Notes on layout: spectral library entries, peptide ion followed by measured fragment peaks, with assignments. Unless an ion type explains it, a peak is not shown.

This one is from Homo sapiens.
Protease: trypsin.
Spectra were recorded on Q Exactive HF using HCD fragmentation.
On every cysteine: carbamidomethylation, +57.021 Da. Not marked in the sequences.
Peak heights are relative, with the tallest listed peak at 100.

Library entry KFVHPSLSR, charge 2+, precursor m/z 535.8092
84.081:98 "imm. K-NH3"
86.097:100 "imm. L/I"
101.108:12 "a_1"
110.072:40 "imm. H"
112.087:8 "imm. R-NH3"
120.081:18 "imm. F"
175.119:56 "y_1"
262.152:7 "y_2"
276.173:16 "b_2"
348.693:13 "b_6++"
375.242:9 "b_3"
384.206:7 "internal-FVH"
389.224:13 "y_7-H2O++"
398.228:6 "y_7++"
471.763:8 "y_8++"
512.301:15 "b_4"
559.321:75 "y_5"
696.381:32 "b_6"
795.449:19 "y_7"
942.517:12 "y_8"
P(correct): 99%

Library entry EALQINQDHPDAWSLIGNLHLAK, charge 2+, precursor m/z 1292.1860
442.231:20 "b_4"
468.297:24 "y_4"
752.447:36 "y_7"
912.442:19 "b_8"
1015.022:18 "y_18++"
1031.485:22 "b_9-H2O"
1049.505:57 "b_9"
1065.633:16 "y_10"
1118.549:24 "b_20-NH3++"
1127.066:42 "b_20++"
1183.599:32 "b_21++"
1210.593:20 "b_22-NH3++"
1219.126:31 "b_22++"
1261.595:34 "b_11"
1283.165:86 "parent-H2O++"
1322.759:23 "y_12"
1332.632:17 "b_12"
1333.626:17 "b_12 iso1"
1517.794:20 "y_14-NH3"
1518.717:30 "b_13"
1534.827:100 "y_14"
1671.889:35 "y_15"
1786.932:21 "y_16"
2029.055:31 "y_18"
2116.034:22 "b_19"
P(correct): 90%

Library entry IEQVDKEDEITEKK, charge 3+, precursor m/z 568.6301
129.103:100 "y_1-H2O"
130.087:15 "y_1-NH3"
147.113:31 "y_1"
215.139:59 "a_2"
243.134:35 "b_2"
275.207:23 "y_2"
371.194:10 "b_3"
505.307:20 "y_4"
560.296:16 "y_9++"
617.809:12 "y_10++"
667.347:26 "y_11++"
722.372:31 "y_12-H2O++"
722.865:68 "y_12-NH3++"
731.379:27 "y_12++"
786.890:29 "y_13-H2O++"
795.898:45 "y_13++"
862.457:14 "y_7"
957.452:5 "b_8"
991.496:19 "y_8"
1086.497:6 "b_9"
1119.578:7 "y_9"
1234.618:18 "y_10"
1333.667:6 "y_11"
P(correct): 99%

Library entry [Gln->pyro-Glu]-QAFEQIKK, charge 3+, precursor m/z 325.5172
74.061:6 "y_1++"
84.045:32 "a_1"
84.081:45 "imm. K-NH3"
86.097:62 "imm. L/I"
101.071:8 "imm. Q"
101.108:3 "imm. K"
102.055:17 "imm. E"
120.081:100 "imm. F"
129.103:51 "y_1-H2O"
130.087:14 "y_1-NH3"
147.113:25 "y_1"
155.082:28 "a_2"
183.076:3 "b_2"
250.166:4 "y_4-NH3++"
257.198:4 "y_2-H2O"
258.182:3 "y_2-NH3"
275.208:10 "y_2"
302.149:2 "a_3"
314.195:5 "y_5-H2O++"
319.513:3 "parent-H2O+++"
330.141:2 "b_3"
388.292:8 "y_3"
396.732:4 "y_6++"
432.257:2 "y_7++"
499.322:4 "y_4-NH3"
516.353:2 "y_4"
645.389:4 "y_5"
P(correct): 99%

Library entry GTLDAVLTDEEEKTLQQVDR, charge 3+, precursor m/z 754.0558
159.076:21 "b_2"
175.119:74 "y_1"
244.166:12 "a_3"
254.150:26 "b_3-H2O"
286.140:25 "internal-DAV"
300.156:15 "internal-LDA"
440.217:15 "b_5-H2O"
458.227:14 "b_5"
517.276:13 "y_4"
539.279:16 "b_6-H2O"
645.331:24 "y_5"
687.849:18 "y_11++"
745.357:31 "y_12++"
758.419:24 "y_6"
786.890:14 "y_13-H2O++"
795.883:55 "y_13++"
796.383:60 "y_13++ iso1"
843.426:22 "y_14-H2O++"
852.428:100 "y_14++"
859.466:49 "y_7"
901.962:49 "y_15++"
937.484:39 "y_16++"
987.563:33 "y_8"
994.994:45 "y_17++"
1051.540:13 "y_18++"
1052.039:19 "y_18++ iso1"
1116.600:19 "y_9"
1245.656:13 "y_10"
1374.694:14 "y_11"
1489.733:15 "y_12"
1590.776:16 "y_13"
P(correct): 99%